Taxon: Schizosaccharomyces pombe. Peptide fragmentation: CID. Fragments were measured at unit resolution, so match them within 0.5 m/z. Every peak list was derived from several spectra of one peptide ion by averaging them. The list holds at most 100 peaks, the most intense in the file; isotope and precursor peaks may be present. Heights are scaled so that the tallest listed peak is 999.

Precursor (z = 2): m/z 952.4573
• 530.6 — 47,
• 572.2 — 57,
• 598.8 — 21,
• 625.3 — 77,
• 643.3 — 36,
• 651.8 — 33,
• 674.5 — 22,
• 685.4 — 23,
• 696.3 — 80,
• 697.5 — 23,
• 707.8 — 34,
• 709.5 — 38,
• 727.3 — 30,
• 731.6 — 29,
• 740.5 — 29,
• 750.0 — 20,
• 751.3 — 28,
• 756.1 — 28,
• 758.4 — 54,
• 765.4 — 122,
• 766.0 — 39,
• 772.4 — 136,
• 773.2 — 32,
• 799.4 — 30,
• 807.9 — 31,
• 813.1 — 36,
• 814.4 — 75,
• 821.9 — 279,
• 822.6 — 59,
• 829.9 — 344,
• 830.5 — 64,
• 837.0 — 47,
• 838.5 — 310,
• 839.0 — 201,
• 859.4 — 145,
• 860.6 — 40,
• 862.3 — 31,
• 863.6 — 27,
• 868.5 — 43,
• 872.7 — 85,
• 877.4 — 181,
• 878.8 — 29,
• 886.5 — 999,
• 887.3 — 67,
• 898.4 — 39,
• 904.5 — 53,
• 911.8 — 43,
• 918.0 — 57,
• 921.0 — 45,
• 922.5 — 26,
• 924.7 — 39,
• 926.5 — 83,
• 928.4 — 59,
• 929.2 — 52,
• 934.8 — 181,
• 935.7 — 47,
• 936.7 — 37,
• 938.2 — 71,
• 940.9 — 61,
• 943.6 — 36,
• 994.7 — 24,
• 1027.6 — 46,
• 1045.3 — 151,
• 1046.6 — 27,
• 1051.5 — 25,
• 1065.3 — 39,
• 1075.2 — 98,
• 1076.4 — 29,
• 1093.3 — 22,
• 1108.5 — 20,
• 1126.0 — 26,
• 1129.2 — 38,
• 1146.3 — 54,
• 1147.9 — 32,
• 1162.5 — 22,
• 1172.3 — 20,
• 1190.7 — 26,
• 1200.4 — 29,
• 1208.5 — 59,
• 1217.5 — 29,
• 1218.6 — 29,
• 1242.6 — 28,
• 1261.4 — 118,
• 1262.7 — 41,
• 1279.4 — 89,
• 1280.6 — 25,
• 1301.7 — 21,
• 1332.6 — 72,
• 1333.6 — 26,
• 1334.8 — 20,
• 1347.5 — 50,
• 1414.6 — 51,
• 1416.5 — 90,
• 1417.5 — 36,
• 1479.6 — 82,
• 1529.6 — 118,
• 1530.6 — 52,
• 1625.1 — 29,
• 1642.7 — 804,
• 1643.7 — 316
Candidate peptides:
#1 DLPVFADAESYAHLLEN (confidence 99%)
Chemical formula: C86H126N20O29
Share of listed intensity explained: 56%
Cleavages seen: 13 of 16
Protein: Uncharacterized protein C4F10.09c (SPAC4F10.09c, O36021)
Position in protein: 844-860
Species: Schizosaccharomyces pombe
Peaks accounted for: 696.3 -> y6 | 859.4 -> y7 +Y | 1075.2 -> y9 +ES | 1261.4 -> y11 +DA | 1332.6 -> y12 +A | 1479.6 -> y13 +F | 838.5 -> y15²⁺ +PV | 572.2 -> b5 | 643.3 -> b6 +A | 758.4 -> b7 +D | 1045.3 -> b10 +AES | 1208.5 -> b11 +Y | 1279.4 -> b12 +A | 1416.5 -> b13 +H | 1529.6 -> b14 +L | 765.4 -> b14²⁺ | 1642.7 -> b15 +L | 821.9 -> b15²⁺ | 886.5 -> b16²⁺ +E | 928.4 -> y8-H2O | 877.4 -> b16-H2O²⁺ | 860.6 -> y7 M+1 | 1280.6 -> b12 M+1 | 1333.6 -> y12 M+1 | 1417.5 -> b13 M+1 | 1530.6 -> b14 M+1 | 1643.7 -> b15 M+1